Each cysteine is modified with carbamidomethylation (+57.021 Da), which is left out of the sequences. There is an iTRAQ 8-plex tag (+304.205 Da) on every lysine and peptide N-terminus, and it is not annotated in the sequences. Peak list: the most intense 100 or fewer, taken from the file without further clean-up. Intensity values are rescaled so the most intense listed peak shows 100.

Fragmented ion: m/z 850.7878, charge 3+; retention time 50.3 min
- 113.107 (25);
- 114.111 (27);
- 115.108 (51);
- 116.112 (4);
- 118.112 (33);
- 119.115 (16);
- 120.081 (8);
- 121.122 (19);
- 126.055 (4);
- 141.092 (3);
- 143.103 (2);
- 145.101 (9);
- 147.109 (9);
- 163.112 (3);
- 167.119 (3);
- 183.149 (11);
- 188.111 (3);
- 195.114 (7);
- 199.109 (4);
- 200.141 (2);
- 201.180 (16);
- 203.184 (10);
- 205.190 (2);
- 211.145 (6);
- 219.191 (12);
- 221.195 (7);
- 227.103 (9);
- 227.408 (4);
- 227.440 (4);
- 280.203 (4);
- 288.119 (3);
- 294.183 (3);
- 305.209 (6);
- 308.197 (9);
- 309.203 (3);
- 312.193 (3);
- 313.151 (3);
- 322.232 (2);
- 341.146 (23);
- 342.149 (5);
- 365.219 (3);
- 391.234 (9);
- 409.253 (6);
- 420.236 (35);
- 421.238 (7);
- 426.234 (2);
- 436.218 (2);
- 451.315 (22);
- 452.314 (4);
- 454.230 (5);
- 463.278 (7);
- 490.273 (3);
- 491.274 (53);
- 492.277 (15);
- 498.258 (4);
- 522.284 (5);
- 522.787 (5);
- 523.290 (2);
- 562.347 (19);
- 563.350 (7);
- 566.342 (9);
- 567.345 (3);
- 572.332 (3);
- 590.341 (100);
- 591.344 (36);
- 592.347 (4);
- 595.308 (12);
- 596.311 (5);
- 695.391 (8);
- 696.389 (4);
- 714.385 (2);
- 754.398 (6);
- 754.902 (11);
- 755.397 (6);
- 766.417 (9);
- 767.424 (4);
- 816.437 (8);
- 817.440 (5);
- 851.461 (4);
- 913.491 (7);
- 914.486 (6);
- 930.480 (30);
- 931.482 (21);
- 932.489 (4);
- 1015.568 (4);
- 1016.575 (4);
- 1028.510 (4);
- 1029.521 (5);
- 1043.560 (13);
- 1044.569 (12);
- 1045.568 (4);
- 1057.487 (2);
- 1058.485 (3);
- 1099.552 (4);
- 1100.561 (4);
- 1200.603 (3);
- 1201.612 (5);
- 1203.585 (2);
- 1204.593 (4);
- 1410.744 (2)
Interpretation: DAVPENLPPLTADFAEDK
ID confidence: 99%
Calculated mass: 2549.3475 Da
Precursor mass error: -2.3 ppm
Share of listed intensity explained: 81%
Bond coverage: 15 of 17
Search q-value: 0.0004
Neutral mass: 2549.342 Da
Peak annotations: b3 = 590.341; b2 = 491.274; reporter ion = 115.108; b3 iso1 = 591.344; b1 = 420.236; reporter ion = 118.112; b6 = 930.480; reporter ion = 114.111; reporter ion = 113.107; PEN internal = 341.146; y1 = 451.315; b6 iso1 = 931.482; reporter ion = 121.122; a3 = 562.347; reporter ion = 119.115; b2 iso1 = 492.277; b7 = 1043.560; b7 iso1 = 1044.569; PPLTAD internal = 595.308; LP-CO internal = 183.149; y2 = 566.342; LPP internal = 308.197; PE internal = 227.103; y4 = 766.417; y3 = 695.391; b5 = 816.437; a3 iso1 = 563.350; b1 iso1 = 421.238; y5 = 913.491; a2 = 463.278; PP internal = 195.114; y5 iso1 = 914.486; LP internal = 211.145; cleaved tag = 305.209; y11++ = 754.398; PPLTAD internal iso1 = 596.311; PEN internal iso1 = 342.149; y6 iso1 = 1029.521; b5 iso1 = 817.440; PENL internal = 454.230; y8 iso1 = 1201.612; b3 iso2 = 592.347; y6 = 1028.510; y7 = 1099.552; y7 iso1 = 1100.561; reporter ion = 116.112; y1 iso1 = 452.314; a7 = 1015.568; b7 iso2 = 1045.568; y3 iso1 = 696.389; b6 iso2 = 932.489; PE-CO internal = 199.109; a7 iso1 = 1016.575; y4 iso1 = 767.424; LPP internal iso1 = 309.203; y8 = 1200.603; y2 iso1 = 567.345; PLT internal = 312.193; TAD internal = 288.119; b3-H2O = 572.332; PP-CO internal = 167.119; y10 = 1410.744

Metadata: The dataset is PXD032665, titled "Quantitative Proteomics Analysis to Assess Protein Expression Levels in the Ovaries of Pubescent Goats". The sample derives from Capra hircus. Experimental condition: strain: Anhui white goat; material: ovary; itraq mix: prepubertal and pubertal ovaries. Proteolytic enzyme: trypsin. The mass spectrometer used for acquisition was Q Exactive HF.